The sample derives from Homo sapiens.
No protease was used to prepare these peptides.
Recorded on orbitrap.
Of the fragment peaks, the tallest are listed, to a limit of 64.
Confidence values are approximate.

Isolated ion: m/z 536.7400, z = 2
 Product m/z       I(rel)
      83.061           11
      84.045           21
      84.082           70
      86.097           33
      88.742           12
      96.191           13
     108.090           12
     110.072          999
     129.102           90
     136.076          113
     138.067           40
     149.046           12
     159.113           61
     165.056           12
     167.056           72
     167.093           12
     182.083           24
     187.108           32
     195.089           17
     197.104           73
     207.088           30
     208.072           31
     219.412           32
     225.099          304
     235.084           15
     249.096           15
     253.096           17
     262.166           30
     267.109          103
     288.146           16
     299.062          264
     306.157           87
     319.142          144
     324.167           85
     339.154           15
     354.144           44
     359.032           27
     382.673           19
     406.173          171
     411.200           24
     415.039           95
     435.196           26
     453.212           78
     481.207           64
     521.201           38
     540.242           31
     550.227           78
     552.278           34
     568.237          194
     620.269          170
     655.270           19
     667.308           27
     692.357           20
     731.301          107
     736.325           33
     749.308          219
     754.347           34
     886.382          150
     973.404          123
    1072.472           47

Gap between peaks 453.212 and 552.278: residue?
The match is valine (V): gap 99.066, residue mass 99.068.

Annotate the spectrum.
imm. H (110.072), int(SH) (225.099), y6 (749.308), y3 (406.173), y5 (620.269), y7 (886.382), y2 (319.142), y8 (973.404), imm. Y (136.076), y6-H2O (731.301), int(HE) (267.109), b3-H2O (306.157), b3 (324.167), b4 (453.212), int(SH-CO) (197.104), int(HEVD) (481.207), a2 (159.113), precursor (1072.472), int(SHE) (354.144), y4 (521.201), b5 (552.278), b7 (754.347), b7-H2O (736.325), b2 (187.108), int(SH-H2O) (207.088), b6 (667.308), b4-H2O (435.196), y1 (182.083), imm. E-H2O (84.045)

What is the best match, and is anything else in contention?
VSHEVDSHY [99%]

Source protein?
Dynactin subunit 4 (DCTN4, Q9UJW0), residues 42 to 50.